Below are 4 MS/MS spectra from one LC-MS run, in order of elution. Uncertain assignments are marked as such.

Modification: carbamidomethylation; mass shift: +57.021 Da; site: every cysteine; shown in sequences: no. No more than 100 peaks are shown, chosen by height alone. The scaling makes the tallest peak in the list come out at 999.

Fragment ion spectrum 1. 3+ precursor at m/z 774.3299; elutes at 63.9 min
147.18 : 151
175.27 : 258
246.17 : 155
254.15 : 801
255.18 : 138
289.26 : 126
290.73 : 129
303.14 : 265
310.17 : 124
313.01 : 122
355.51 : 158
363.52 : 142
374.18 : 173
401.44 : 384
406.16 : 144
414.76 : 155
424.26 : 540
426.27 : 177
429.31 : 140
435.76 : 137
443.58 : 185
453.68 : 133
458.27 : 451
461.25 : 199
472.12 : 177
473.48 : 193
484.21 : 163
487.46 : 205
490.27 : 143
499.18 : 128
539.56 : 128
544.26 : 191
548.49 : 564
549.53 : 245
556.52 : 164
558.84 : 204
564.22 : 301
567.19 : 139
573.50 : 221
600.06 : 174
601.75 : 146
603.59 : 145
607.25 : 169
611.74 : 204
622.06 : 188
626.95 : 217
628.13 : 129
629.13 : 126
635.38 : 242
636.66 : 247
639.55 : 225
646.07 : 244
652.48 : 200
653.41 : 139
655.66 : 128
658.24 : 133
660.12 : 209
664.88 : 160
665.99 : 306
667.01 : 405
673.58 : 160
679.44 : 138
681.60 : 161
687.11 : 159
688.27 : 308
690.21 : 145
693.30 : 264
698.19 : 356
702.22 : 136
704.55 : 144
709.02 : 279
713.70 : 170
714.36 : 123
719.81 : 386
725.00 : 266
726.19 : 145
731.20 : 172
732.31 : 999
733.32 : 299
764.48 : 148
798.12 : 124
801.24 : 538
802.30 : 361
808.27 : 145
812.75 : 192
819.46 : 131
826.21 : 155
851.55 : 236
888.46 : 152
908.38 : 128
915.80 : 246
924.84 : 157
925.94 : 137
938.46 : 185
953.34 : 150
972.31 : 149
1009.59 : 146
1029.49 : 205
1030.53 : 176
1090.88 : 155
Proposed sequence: RPTS[Phospho]PSISGSGSGGNS[Phospho]PSSSAGAR
Assignment confidence: 0.65
Lower-ranked matches: RPTS[Phospho]PS[Phospho]ISGSGSGGNSPSSSAGAR (0.10); RPT[Phospho]SPSISGSGSGGNS[Phospho]PSSSAGAR (0.10)
Positional isomers that this scan does not fully resolve.
Taxon: Saccharomyces cerevisiae
Interpreted peaks for the leading candidate: y(1) at 175.27, y(2) at 246.17, b(2) at 254.15, y(3) at 303.14, y(4) at 374.18, y(9)-98^2+ or b(7)-18^2+ at 401.44, b(4)-98 at 424.26, y(10)-98^2+ at 458.27, y(5) at 461.25, y(6) at 548.49, y(6) isotope at 549.53, y(12)^2+ at 564.22, y(7) at 635.38, b(6)-18 at 688.27, y(8) at 732.31, y(8) isotope at 733.32, b(7) at 819.46, b(8)-18 at 888.46

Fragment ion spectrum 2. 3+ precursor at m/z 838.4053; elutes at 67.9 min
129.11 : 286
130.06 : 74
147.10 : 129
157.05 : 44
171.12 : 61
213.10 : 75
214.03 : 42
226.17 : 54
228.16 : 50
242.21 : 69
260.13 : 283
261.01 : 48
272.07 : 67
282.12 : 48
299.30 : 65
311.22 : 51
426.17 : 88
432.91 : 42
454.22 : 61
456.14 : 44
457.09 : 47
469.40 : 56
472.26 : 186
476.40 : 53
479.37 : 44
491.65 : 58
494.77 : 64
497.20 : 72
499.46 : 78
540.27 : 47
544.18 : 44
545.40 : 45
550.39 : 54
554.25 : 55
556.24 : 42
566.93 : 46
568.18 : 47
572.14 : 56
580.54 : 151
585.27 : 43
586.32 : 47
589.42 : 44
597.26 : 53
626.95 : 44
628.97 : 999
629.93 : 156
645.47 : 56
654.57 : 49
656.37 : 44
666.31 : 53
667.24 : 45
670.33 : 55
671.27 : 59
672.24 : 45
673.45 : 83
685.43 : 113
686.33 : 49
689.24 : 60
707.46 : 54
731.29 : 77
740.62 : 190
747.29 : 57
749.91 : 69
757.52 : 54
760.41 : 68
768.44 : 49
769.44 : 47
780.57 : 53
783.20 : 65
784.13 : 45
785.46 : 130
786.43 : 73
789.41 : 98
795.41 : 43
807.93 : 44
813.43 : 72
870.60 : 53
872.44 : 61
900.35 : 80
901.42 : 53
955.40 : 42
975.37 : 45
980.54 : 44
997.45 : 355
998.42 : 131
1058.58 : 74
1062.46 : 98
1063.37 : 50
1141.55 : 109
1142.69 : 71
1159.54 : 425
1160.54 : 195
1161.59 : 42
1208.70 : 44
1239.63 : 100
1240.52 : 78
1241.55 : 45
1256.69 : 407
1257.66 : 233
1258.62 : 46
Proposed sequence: IKS[Phospho]STSVQSSATPPSNTSSNPDIK
Assignment confidence: 0.55
Lower-ranked matches: IKSS[Phospho]TSVQSSATPPSNTSSNPDIK (0.30); IKSST[Phospho]SVQSSATPPSNTSSNPDIK (0.10)
Positional isomers that this scan does not fully resolve.
Taxon: Saccharomyces cerevisiae
Interpreted peaks for the leading candidate: y(1)-18 at 129.11, y(1) at 147.10, y(2) at 260.13, b(3)-98 at 311.22, y(4)-18 at 454.22, y(4) at 472.26, b(12)-98^2+ or y(11)^2+ at 580.54, b(5) at 597.26, y(12)^2+ or b(13)-98^2+ at 628.97, b(6)-18 at 666.31, y(6) at 673.45, b(7)-98 at 685.43, b(7)-98 isotope at 686.33, y(7) at 760.41, b(8)-98 at 813.43, b(9)-98 at 900.35, b(9)-98 isotope at 901.42, y(9) at 975.37, b(11)-98 at 1058.58, y(10) at 1062.46, y(10) isotope at 1063.37, y(11)-18 at 1141.55, y(11)-18 isotope at 1142.69, y(11) at 1159.54, y(11) isotope at 1160.54, b(12)-18 or y(12)-17 at 1239.63, y(12) at 1256.69, y(12) isotope at 1257.66

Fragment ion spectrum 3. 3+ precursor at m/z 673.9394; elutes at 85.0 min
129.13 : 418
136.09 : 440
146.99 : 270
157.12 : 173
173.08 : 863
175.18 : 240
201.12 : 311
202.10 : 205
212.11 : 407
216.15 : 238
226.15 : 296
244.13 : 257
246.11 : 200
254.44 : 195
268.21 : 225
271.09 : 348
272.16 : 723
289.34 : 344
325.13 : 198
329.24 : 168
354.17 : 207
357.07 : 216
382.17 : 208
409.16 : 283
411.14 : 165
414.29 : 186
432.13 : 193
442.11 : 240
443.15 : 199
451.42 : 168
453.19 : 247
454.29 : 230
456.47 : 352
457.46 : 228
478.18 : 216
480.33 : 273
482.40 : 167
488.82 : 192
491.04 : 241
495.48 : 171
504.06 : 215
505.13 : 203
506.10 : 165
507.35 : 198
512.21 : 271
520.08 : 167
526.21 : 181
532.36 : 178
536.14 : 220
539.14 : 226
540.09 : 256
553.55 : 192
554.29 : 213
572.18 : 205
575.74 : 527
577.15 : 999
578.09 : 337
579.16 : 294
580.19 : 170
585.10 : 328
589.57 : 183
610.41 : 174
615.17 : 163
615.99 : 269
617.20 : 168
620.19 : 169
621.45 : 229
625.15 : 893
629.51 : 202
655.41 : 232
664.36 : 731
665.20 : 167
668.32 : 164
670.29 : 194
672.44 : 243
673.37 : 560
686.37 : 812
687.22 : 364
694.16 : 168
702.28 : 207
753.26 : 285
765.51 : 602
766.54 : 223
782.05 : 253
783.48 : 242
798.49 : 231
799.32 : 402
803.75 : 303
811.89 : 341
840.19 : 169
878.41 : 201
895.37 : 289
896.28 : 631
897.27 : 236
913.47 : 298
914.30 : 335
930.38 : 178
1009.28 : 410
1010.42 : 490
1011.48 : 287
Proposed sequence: SLS[Phospho]SQS[Phospho]FDNETSPAHPR
Assignment confidence: 0.50
Lower-ranked matches: SLSS[Phospho]QS[Phospho]FDNETSPAHPR (0.35); S[Phospho]LSSQS[Phospho]FDNETSPAHPR (0.10)
Positional isomers that this scan does not fully resolve.
Taxon: Saccharomyces cerevisiae
Interpreted peaks for the leading candidate: y(1)-18 at 157.12, a(2) at 173.08, y(1) at 175.18, b(2) at 201.12, y(2) at 272.16, y(5)^2+ at 289.34, y(3) at 409.16, y(4) at 480.33, y(6) at 664.36, y(6) isotope at 665.20, y(7) at 765.51, y(7) isotope at 766.54, y(13)^2+ at 783.48, b(7)-98 at 799.32, b(8)-98 or b(16)-18^2+ at 914.30

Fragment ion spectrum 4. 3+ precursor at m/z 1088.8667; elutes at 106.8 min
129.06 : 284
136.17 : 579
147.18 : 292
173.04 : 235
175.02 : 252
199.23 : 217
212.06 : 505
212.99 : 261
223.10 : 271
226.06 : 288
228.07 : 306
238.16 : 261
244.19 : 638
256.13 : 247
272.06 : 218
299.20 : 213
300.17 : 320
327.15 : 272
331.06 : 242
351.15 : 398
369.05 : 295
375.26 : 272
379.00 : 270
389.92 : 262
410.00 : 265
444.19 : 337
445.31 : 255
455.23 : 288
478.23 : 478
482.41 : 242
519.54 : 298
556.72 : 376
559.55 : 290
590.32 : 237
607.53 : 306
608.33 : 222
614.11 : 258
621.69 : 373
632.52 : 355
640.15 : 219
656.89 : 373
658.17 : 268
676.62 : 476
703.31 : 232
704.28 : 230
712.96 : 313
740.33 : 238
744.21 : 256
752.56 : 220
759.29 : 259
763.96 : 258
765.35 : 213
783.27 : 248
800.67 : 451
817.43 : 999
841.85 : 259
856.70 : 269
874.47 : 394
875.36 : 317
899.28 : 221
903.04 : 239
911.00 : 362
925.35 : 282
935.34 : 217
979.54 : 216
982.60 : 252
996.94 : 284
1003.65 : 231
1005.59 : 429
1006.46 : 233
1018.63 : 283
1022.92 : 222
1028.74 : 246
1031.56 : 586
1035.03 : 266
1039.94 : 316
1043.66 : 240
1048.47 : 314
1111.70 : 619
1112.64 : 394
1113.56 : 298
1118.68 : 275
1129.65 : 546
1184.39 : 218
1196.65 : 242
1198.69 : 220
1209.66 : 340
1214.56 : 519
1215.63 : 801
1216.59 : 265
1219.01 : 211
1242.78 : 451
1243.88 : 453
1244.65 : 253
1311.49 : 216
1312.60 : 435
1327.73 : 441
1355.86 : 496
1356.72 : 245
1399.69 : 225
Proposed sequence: LNLHPTPTPGTIIPNPDSSPSSGS[Phospho]PTSSAAQR
Assignment confidence: 0.40
Lower-ranked matches: LNLHPTPTPGTIIPNPDSSPS[Phospho]SGSPTSSAAQR (0.40); LNLHPTPTPGTIIPNPDSSPSS[Phospho]GSPTSSAAQR (0.15)
Positional isomers that this scan does not fully resolve.
Taxon: Saccharomyces cerevisiae
Interpreted peaks for the leading candidate: y(1) at 175.02, b(2) at 228.07, b(4) at 478.23, y(12)-98^2+ at 559.55, y(13)^2+ at 656.89, b(6) at 676.62, y(7)-17 at 703.31, y(16)-98^2+ at 752.56, y(8) at 817.43, b(8) at 874.47, b(10) at 1028.74, b(11) at 1129.65, y(13)-98 at 1214.56, y(12) at 1215.63, y(12) isotope at 1216.59, b(12) at 1242.78, y(13) at 1312.60, b(13) at 1355.86, b(13) isotope at 1356.72, y(14) at 1399.69

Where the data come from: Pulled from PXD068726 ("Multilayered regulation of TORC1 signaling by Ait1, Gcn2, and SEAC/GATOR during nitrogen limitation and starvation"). This one is from Saccharomyces cerevisiae. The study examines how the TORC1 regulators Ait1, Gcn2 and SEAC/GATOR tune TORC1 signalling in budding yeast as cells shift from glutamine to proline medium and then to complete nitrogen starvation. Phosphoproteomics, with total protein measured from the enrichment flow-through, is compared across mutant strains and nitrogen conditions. Enzymatic digestion was performed using trypsin. MS instrument: Orbitrap Fusion Lumos. The fragment scans are low resolution (about ±0.5 m/z).